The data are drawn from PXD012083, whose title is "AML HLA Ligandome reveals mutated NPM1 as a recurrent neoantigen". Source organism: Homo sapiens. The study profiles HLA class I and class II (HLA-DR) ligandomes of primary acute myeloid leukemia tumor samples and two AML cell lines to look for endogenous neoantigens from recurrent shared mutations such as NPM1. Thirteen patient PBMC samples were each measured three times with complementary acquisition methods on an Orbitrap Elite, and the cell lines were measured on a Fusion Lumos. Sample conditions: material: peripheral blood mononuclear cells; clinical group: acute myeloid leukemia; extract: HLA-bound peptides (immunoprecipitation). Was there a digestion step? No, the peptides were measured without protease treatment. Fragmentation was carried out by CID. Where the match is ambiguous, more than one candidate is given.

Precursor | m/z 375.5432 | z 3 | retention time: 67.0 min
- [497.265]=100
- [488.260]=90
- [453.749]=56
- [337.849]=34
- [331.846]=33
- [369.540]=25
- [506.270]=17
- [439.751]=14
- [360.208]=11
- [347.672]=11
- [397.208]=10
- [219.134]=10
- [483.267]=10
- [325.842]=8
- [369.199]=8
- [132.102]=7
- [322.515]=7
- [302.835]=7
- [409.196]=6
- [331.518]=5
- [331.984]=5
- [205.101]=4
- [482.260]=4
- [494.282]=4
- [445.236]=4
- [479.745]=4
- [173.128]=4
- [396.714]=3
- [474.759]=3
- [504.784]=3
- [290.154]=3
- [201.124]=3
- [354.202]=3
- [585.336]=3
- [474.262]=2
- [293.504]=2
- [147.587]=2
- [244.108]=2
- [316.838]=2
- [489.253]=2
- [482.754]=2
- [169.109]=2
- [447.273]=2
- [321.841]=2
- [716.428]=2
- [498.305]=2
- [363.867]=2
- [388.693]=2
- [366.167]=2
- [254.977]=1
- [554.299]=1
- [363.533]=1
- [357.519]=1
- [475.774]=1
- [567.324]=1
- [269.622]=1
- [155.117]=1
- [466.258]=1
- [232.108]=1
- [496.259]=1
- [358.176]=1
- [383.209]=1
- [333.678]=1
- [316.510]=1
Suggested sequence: HRDERVLSL
ID confidence: confident
Modifications: none
Calculated mass: 1123.6098 Da
Order not fixed by the main ion series: none
Fragment annotation: b8++ (497.265), b8-H2O++ (488.260), b7++ (453.749), parent-H2O+++ (369.540), b5++ (347.672), b6++ (397.208), y2 (219.134), y1 (132.102), b3 (409.196), b3++ (205.101), y8++ (494.282), b7-NH3++ (445.236), y2-H2O (201.124), b2++ (147.587), y6 (716.428), ERVL internal (498.305), b6-NH3++ (388.693), b4++ (269.622)